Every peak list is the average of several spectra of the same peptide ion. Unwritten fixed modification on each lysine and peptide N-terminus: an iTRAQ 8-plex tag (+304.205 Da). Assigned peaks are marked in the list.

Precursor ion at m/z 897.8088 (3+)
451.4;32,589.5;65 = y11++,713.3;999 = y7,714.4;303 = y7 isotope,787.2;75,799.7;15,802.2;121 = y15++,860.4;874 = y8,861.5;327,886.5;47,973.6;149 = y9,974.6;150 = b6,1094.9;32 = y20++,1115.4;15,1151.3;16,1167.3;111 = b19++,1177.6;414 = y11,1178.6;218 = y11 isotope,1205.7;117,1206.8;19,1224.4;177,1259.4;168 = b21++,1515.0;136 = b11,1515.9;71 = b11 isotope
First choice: QAPFLLDDPNVGM[+15.9949]LFPADAIAR
Confidence: 45%
Close rivals: QAPFLLDDPNVGM[+15.9949]IFPADAIAR [45%]
The I/L forms fit the peaks equally well.

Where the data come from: Sample from Arabidopsis thaliana. Frag. method: CID. Low-resolution MS/MS; allow 0.5 m/z on fragment masses.